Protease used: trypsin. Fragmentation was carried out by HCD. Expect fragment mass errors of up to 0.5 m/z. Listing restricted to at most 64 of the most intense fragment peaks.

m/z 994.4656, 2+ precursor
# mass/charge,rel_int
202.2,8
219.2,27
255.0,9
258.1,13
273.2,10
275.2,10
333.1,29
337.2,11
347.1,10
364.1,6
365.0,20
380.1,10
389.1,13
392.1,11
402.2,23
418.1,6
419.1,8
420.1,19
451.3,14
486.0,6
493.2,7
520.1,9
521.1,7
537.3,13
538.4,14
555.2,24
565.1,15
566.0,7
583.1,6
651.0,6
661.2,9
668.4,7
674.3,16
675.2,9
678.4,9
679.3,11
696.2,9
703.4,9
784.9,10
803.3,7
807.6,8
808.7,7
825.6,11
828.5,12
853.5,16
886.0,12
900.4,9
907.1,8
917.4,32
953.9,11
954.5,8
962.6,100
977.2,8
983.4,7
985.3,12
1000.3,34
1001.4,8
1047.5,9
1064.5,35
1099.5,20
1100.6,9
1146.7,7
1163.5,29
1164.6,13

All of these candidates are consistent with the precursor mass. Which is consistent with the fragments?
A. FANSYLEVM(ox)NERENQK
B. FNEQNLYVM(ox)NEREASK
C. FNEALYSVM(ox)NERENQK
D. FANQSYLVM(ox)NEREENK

A, FANSYLEVM(ox)NERENQK. Tally of matched b and y ions: 16 for A, 1 for B, 8 for C and 6 for D.

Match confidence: high, 99%
Peak identities:
| m/z | ion |
|---|---|
| 202.2 | b2-NH3 |
| 219.2 | b2 |
| 258.1 | y2-NH3 |
| 275.2 | y2 |
| 333.1 | b3 |
| 389.1 | y3 |
| 392.1 | a4 |
| 402.2 | b4-H2O |
| 420.1 | b4 |
| 555.2 | a5 |
| 565.1 | b5-H2O |
| 566.0 | b5-H2O isotope |
| 583.1 | b5 |
| 668.4 | a6 |
| 674.3 | y5 |
| 675.2 | y5 isotope |
| 678.4 | b6-H2O |
| 679.3 | b6-NH3 |
| 696.2 | b6 |
| 703.4 | y11 2+ |
| 784.9 | y12 2+ |
| 803.3 | y6 |
| 828.5 | y13 2+ |
| 900.4 | y7-NH3 |
| 917.4 | y7 |
| 985.3 | precursor-H2O 2+ |
| 1047.5 | y8-NH3 |
| 1064.5 | y8 |
| 1163.5 | y9 |
| 1164.6 | y9 isotope |